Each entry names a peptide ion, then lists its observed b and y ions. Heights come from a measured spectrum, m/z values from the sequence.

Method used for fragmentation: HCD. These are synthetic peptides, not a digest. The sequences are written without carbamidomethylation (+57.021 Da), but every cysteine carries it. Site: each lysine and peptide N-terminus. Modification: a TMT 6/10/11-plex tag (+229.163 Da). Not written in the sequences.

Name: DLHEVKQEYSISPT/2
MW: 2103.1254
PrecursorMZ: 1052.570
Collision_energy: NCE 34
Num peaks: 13
217.118 542 y2
304.150 148 y3
345.197 999 b1
458.281 407 b2
595.340 358 b3
654.887 284 b7²⁺
719.409 863 b8²⁺
724.383 493 b4
800.940 666 b9²⁺
823.451 296 b5
844.456 851 b10²⁺
900.998 308 b11²⁺
944.514 370 b12²⁺

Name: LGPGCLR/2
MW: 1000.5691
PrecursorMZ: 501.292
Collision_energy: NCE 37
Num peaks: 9
175.119 999 y1
288.203 160 y2
343.254 420 b1
400.276 420 b2
505.255 30 y4
554.350 460 b4
602.308 200 y5
659.329 709 y6
714.381 659 b5

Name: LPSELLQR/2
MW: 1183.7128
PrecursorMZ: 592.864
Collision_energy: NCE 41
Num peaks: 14
175.119 749 y1
303.178 110 y2
343.254 829 b1
416.262 80 y3
421.740 10 y7²⁺
440.307 30 b2
527.339 90 b3
529.346 320 y4
656.382 779 b4
658.388 90 y5
745.420 120 y6
769.466 400 b5
842.473 999 y7
882.550 100 b6

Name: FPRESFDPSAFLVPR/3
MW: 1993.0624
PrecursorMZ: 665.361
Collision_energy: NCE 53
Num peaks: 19
175.119 639 y1
272.172 619 y2
315.700 150 b3²⁺
316.200 30 y5²⁺
371.240 120 y3
377.239 999 b1
380.221 50 b4²⁺
423.737 50 b5²⁺
497.271 40 b6²⁺
554.785 819 b7²⁺
603.311 50 b8²⁺
630.393 20 b3
631.393 70 y5
646.827 70 b9²⁺
702.430 50 y6
789.462 60 y7
809.423 30 y14²⁺
886.515 190 y8
1108.562 120 b7

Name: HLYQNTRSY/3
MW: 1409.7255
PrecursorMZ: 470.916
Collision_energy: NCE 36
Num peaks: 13
182.081 20 y1
184.118 80 b1²⁺
240.660 20 b2²⁺
269.113 30 y2
367.229 999 b1
425.214 30 y3
466.217 10 y7²⁺
480.313 619 b2
526.262 100 y4
640.305 280 y5
643.377 120 b3
768.363 310 y6
931.427 70 y7

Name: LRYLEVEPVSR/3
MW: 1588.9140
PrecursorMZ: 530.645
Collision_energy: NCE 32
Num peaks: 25
175.119 280 y1
229.640 100 y4²⁺
250.181 130 b2²⁺
262.151 50 y2
331.713 50 b3²⁺
343.254 20 b1
361.219 30 y3
388.255 40 b4²⁺
452.776 340 b5²⁺
458.272 839 y4
499.355 10 b2
502.311 200 b6²⁺
566.832 999 b7²⁺
587.315 270 y5
615.358 470 b8²⁺
624.341 30 y10²⁺
664.892 410 b9²⁺
686.383 340 y6
708.408 240 b10²⁺
815.426 170 y7
904.545 80 b5
928.510 60 y8
1003.614 40 b6
1091.573 80 y9
1132.656 120 b7

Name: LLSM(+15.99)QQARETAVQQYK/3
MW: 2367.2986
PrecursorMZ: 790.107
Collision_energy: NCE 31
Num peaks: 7
343.254 999 b1
376.276 500 y1
456.338 500 b2
539.339 500 y2
667.398 500 y3
795.456 500 y4
1013.533 500 y15²⁺

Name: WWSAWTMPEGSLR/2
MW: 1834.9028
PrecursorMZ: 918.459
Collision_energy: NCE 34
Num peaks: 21
175.119 340 y1
288.203 50 y2
375.235 20 y3
416.250 999 b1
432.257 579 y4
561.299 20 y5
602.329 330 b2
658.352 340 y6
689.361 300 b3
760.398 320 b4
789.392 140 y7
890.440 240 y8
946.477 180 b5
1047.525 230 b6
1076.519 200 y9
1147.556 160 y10
1178.565 170 b7
1234.589 280 y11
1404.661 50 b9
1420.668 280 y12
1548.714 10 b11

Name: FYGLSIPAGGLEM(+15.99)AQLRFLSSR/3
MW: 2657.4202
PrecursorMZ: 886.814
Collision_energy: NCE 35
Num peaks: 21
175.119 444 y1
262.151 55 y2
349.183 111 y3
377.239 611 b1
462.267 55 y4
539.312 166 y9²⁺
540.302 333 b2
597.323 333 b3
609.336 166 y5
612.830 111 y10²⁺
710.407 444 b4
797.440 999 b5
874.959 166 y16²⁺
910.524 833 b6
975.017 55 y18²⁺
1060.070 55 y20²⁺
1078.613 111 b8
1141.602 111 y21²⁺
1192.656 111 b10
1242.661 55 b21²⁺
1434.783 55 b12

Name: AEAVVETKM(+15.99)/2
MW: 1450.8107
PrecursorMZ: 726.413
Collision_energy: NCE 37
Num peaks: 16
166.053 20 y1
301.207 310 b1
430.250 659 b2
501.287 819 b3
523.311 40 y2
600.355 999 b4
624.359 70 y3
643.890 390 b8²⁺
699.424 739 b5
753.401 60 y4
828.466 589 b6
852.470 60 y5
929.514 250 b7
951.538 30 y6
1022.575 40 y7
1151.618 20 y8

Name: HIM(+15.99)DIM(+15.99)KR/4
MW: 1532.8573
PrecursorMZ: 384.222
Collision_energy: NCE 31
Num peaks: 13
175.119 70 y1
184.118 190 b1²⁺
240.660 60 b2²⁺
266.692 30 y2²⁺
314.178 60 b3²⁺
367.229 999 b1
371.691 100 b4²⁺
396.752 110 y4²⁺
454.265 170 y5²⁺
480.313 140 b2
527.783 90 y6²⁺
584.325 10 y7²⁺
742.376 30 b4